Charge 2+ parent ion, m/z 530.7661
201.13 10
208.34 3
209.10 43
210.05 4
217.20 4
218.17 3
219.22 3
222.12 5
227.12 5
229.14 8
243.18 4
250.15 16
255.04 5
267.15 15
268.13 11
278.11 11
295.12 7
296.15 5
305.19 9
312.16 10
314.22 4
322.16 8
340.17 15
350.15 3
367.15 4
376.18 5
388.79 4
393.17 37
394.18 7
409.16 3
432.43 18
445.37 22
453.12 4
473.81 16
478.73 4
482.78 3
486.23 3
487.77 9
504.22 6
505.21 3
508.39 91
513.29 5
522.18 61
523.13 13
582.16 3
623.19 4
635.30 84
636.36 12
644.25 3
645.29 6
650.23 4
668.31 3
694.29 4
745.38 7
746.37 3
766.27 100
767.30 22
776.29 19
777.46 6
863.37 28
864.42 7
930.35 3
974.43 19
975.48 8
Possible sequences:
  NT[-18.0106]PMLEAFR, strong
PTMs: dehydration on T2 | Elemental formula: C47H73N13O13S | Precursor mass error: +0.5 ppm | Bonds covered: 7 of 8 | Protein: Cell division protein FtsZ (ftsZ, P17865) | Observed mass: 1059.518 Da | Stretches of unproven order: F8-R9
Explained peaks: y6 766.27; y5 635.30; y4 522.18; y3 393.17; y7 863.37; y6 isotope 767.30; y7^2+ 432.43; y8^2+ 473.81; a3 267.15; y4 isotope 523.13; y5 isotope 636.36; b3-NH3 278.11; y2-NH3 305.19; y2 322.16; y7 isotope 864.42; b3 295.12; y3 isotope 394.18; y4-H2O 504.22; y3-NH3 376.18; b6-H2O 650.23; b4-NH3 409.16; b6 668.31

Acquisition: This one is from Bacillus subtilis subsp. subtilis NCIB 3610 = ATCC 6051 = DSM 10. Recorded for this sample: strain: NCIB 3610; material: pellicle biofilm cells; time: 28 h. The digestion used trypsin. Frag. method: HCD. Fragment m/z values are accurate only to about 0.5.